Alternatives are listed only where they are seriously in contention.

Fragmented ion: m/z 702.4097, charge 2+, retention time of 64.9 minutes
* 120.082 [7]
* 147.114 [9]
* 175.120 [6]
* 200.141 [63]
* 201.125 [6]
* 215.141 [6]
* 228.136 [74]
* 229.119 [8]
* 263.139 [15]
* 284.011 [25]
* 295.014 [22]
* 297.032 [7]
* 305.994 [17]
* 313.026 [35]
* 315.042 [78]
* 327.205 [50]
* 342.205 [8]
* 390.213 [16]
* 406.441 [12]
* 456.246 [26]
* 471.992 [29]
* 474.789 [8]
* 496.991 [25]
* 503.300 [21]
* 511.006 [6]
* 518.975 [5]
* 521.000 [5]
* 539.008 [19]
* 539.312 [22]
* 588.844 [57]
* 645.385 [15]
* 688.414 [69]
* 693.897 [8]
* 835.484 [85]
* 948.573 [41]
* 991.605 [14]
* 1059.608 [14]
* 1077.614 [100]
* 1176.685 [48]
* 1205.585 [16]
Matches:
* NLVELFGKLASGR | confident
Mods: none; Theoretical neutral mass: 1402.7932 Da; Explained intensity: 69%; From protein: Integral membrane protein 2A (ITM2A, O43736); Protein positions: 175-187; Measured neutral mass: 1402.805 Da
Fragment annotation: {"y1": 175.120, "y4": 390.213, "y5": 503.300, "y7": 688.414, "y8": 835.484, "y9": 948.573, "y9^2": 474.789, "y10": 1077.614, "y10^2": 539.312, "y11": 1176.685, "y11^2": 588.844, "y12^2": 645.385, "b2": 228.136, "b3": 327.205, "b4": 456.246, "y10-18": 1059.608, "a2": 200.141, "precursor-17^2": 693.897, "int VE-28": 201.125, "int VE": 229.119, "int LVE": 342.205, "immonium F": 120.082}

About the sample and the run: Organism: Homo sapiens. Peptides were produced with trypsin as the protease. Fragmentation type: HCD.